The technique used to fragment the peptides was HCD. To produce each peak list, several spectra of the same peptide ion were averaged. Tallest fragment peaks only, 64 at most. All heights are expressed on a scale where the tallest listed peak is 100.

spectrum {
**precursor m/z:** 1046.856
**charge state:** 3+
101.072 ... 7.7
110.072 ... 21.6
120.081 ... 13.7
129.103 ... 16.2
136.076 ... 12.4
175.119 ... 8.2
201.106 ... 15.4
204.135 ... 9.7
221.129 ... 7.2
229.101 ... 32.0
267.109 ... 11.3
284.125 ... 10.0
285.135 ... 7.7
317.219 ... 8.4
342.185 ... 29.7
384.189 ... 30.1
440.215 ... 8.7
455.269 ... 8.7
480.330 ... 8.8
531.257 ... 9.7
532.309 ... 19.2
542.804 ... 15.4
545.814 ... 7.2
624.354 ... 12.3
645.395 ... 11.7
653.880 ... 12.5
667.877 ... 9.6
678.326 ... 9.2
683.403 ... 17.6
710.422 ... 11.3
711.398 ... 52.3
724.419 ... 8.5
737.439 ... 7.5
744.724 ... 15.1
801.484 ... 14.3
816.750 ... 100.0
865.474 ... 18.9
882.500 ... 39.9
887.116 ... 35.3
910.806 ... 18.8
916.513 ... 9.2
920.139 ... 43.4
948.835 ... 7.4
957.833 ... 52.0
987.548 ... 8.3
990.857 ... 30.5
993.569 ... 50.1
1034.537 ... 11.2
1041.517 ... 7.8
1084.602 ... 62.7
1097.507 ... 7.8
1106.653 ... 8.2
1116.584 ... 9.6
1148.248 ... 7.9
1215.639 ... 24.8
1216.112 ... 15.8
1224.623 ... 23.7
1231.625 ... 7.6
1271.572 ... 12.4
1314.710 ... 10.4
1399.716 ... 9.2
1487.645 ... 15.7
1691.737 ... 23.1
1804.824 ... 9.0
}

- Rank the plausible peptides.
    RPLLC(cam)APGKPMLLGFSESSYQQFFHEV	secure, 99%

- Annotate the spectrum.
  immonium Q at 101.07; immonium H at 110.07; immonium F at 120.08; immonium Y at 136.08; b_3-18^2 at 175.12; int PML at 342.19; y_3 at 384.19; int PMLL at 455.27; b_4 at 480.33; y_4 at 531.26; b_10^2 at 545.81; int PGKPML at 624.35; b_12^2 at 667.88; y_5 at 678.33; a_6 at 683.40; b_6 at 711.40; b_13^2 at 724.42; b_8 at 865.47; b_9 at 993.57; y_8 at 1097.51; y_10 at 1271.57; y_12 at 1487.65; y_14 at 1691.74; y_15 at 1804.82